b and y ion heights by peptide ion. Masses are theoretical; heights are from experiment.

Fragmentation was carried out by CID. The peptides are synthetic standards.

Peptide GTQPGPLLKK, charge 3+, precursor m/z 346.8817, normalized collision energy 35
138.108	1	y_2 2+
147.113	2	y_1
159.076	9	b_2
194.650	1	y_3 2+
251.192	1	y_4 2+
275.208	1	y_2
287.135	4	b_3
299.718	3	y_5 2+
328.229	5	y_6 2+
376.755	100	y_7 2+
384.188	1	b_4
388.292	6	y_3
440.784	48	y_8 2+
441.209	48	b_5
446.766	3	b_9 2+
491.308	1	y_9 2+
501.376	2	y_4
538.262	1	b_6
598.429	1	y_5
651.346	1	b_7
655.450	1	y_6
752.503	1	y_7

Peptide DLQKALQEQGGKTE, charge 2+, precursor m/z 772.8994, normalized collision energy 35
229.118	4	b_2
249.108	6	y_2
357.177	18	b_3
377.203	7	y_3
399.229	1	b_7 2+
434.225	6	y_4
485.272	12	b_4
491.246	27	y_5
495.249	1	y_9 2+
527.780	1	b_9 2+
556.291	36	b_10 2+
556.309	36	b_5
594.815	19	y_11 2+
619.305	14	y_6
648.849	10	b_12 2+
658.844	14	y_12 2+
669.393	48	b_6
699.373	100	b_13 2+
715.386	83	y_13 2+
748.347	43	y_7
797.452	30	b_7
876.406	30	y_8
926.494	24	b_8
989.490	61	y_9
1054.553	31	b_9
1060.527	90	y_10
1111.574	15	b_10
1168.596	20	b_11
1188.622	36	y_11
1296.691	21	b_12
1316.680	3	y_12

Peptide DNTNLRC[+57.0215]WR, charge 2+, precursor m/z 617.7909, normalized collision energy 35
175.119	1	y_1
230.077	2	b_2
331.125	1	b_3
339.169	1	y_4 2+
357.680	1	b_6 2+
361.198	2	y_2
437.695	1	b_7 2+
445.168	1	b_4
452.732	2	y_6 2+
503.256	4	y_7 2+
521.229	7	y_3
530.735	2	b_8 2+
558.252	1	b_5
560.277	100	y_8 2+
714.353	3	b_6
790.414	1	y_5
874.384	1	b_7
904.457	1	y_6
1060.463	3	b_8

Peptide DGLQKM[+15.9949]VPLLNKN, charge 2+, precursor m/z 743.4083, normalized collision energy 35
261.156	4	y_2
286.140	6	b_3
345.168	1	b_6 2+
375.199	13	y_3
394.702	1	b_7 2+
399.248	1	y_7 2+
414.198	5	b_4
443.229	2	b_8 2+
488.283	8	y_4
499.771	2	b_9 2+
536.813	1	y_9 2+
542.293	5	b_5
556.313	3	b_10 2+
600.842	3	y_10 2+
601.367	4	y_5
613.334	3	b_11 2+
657.384	4	y_11 2+
677.382	28	b_12 2+
685.895	100	y_12 2+
689.329	8	b_6
698.420	63	y_6
788.397	48	b_7
797.488	10	y_7
885.450	3	b_8
944.523	13	y_8
998.534	19	b_9
1072.618	10	y_9
1111.618	31	b_10
1200.677	1	y_10
1225.661	13	b_11
1313.761	1	y_11
1353.756	1	b_12
1370.782	1	y_12

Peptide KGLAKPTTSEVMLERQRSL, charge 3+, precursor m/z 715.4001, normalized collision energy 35
219.134	1	y_2
252.150	1	y_4 2+
298.200	1	b_6 2+
299.208	1	b_3
330.201	2	y_5 2+
370.245	6	b_4
375.235	1	y_3
399.248	1	b_8 2+
442.764	1	b_9 2+
451.264	1	y_7 2+
498.340	8	b_5
503.294	1	y_4
507.285	1	b_10 2+
556.819	1	b_11 2+
566.319	5	y_9 2+
595.393	1	b_6
622.339	1	b_12 2+
630.840	1	y_10 2+
659.395	3	y_5
674.356	1	y_11 2+
696.440	1	b_7
724.880	1	y_12 2+
743.403	1	b_14 2+
775.404	2	y_13 2+
788.437	1	y_6
797.488	1	b_8
821.453	1	b_15 2+
823.930	100	y_14 2+
884.520	2	b_9
885.483	1	b_16 2+
887.978	20	y_15 2+
901.521	1	y_7
923.496	20	y_16 2+
963.533	1	b_17 2+
980.038	5	y_17 2+
1008.549	18	y_18 2+
1013.563	3	b_10
1032.562	1	y_8
1112.631	1	b_11
1131.630	1	y_9
1243.672	1	b_12
1260.673	1	y_10
1347.705	1	y_11
1356.755	1	b_13
1448.753	1	y_12
1485.798	1	b_14

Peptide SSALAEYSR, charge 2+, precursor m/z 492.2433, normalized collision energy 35
175.071	7	b_2
175.119	7	y_1
246.108	20	b_3
262.151	10	y_2
313.151	1	y_5 2+
359.193	36	b_4
369.693	1	y_6 2+
405.211	12	y_7 2+
425.214	25	y_3
430.230	26	b_5
448.727	3	y_8 2+
554.257	57	y_4
559.272	12	b_6
625.294	100	y_5
722.336	6	b_7
738.378	28	y_6
809.368	28	b_8
809.415	28	y_7
896.447	1	y_8

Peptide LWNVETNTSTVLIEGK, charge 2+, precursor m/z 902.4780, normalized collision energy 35
300.171	9	b_2
333.177	24	y_3
414.214	18	b_3
446.261	24	y_4
474.274	2	y_9 2+
513.282	20	b_4
531.295	2	y_10 2+
559.345	47	y_5
642.325	19	b_5
646.341	1	y_12 2+
658.413	21	y_6
752.896	16	y_14 2+
759.461	28	y_7
845.936	9	y_15 2+
846.493	29	y_8
857.415	10	b_7
947.541	29	y_9
958.463	10	b_8
1045.495	9	b_9
1061.584	34	y_10
1146.543	7	b_10
1162.631	81	y_11
1245.611	26	b_11
1291.674	100	y_12
1358.695	23	b_12
1390.742	25	y_13
1471.779	41	b_13
1504.785	31	y_14
1600.822	20	b_14
1657.843	4	b_15

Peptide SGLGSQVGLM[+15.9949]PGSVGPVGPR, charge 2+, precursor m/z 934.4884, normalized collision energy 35
272.172	2	y_2
315.166	1	b_4
329.193	10	y_3
402.198	3	b_5
428.262	1	y_4
525.314	13	y_5
530.257	5	b_6
535.277	2	y_11 2+
582.336	65	y_6
591.819	1	y_12 2+
620.329	1	y_13 2+
629.325	20	b_7
681.404	12	y_7
686.347	3	b_8
768.436	8	y_8
777.409	2	y_16 2+
799.431	15	b_9
825.458	6	y_9
922.510	100	y_10
946.466	16	b_10
1043.519	1	b_11
1069.546	38	y_11
1100.541	2	b_12
1182.630	9	y_12
1187.573	3	b_13
1239.651	42	y_13
1286.641	11	b_14
1338.720	12	y_14
1343.662	4	b_15
1440.715	1	b_16
1466.778	1	y_15
1539.784	4	b_17
1553.810	1	y_16
1596.805	1	b_18
1693.858	1	b_19
1723.916	1	y_18

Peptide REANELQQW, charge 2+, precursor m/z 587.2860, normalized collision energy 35
205.097	27	y_1
286.151	2	b_2
300.640	1	b_5 2+
333.156	39	y_2
357.182	13	b_6 2+
357.188	13	b_3
421.212	17	b_7 2+
461.214	19	y_3
471.231	11	b_4
485.241	43	b_8 2+
574.298	11	y_4
600.274	26	b_5
703.341	4	y_5
713.358	55	b_6
817.384	3	y_6
841.416	100	b_7
888.421	2	y_7
969.475	80	b_8
1017.464	1	y_8

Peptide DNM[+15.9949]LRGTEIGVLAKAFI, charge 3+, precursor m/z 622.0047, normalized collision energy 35
230.077	1	b_2
275.173	1	y_5 2+
279.170	6	y_2
323.652	1	b_5 2+
331.715	1	y_6 2+
350.207	2	y_3
352.163	1	b_6 2+
377.113	1	b_3
381.250	2	y_7 2+
402.687	1	b_7 2+
409.760	1	y_8 2+
466.302	3	y_9 2+
478.302	21	y_4
523.750	13	b_9 2+
549.340	60	y_5
552.261	18	b_10 2+
581.348	1	y_11 2+
601.795	34	b_11 2+
609.858	1	y_12 2+
646.298	2	b_5
658.337	44	b_12 2+
662.424	41	y_6
687.909	2	y_13 2+
693.856	40	b_13 2+
703.319	1	b_6
744.451	2	y_14 2+
757.903	8	b_14 2+
761.492	13	y_7
793.422	89	b_15 2+
804.367	1	b_7
818.513	27	y_8
866.956	100	b_16 2+
931.598	2	y_9
933.409	9	b_8
1046.494	3	b_9
1060.640	1	y_10
1103.515	4	b_10
1161.688	1	y_11
1202.583	4	b_11
1218.709	1	y_12
1315.667	1	b_12
1386.705	1	b_13
1487.894	1	y_14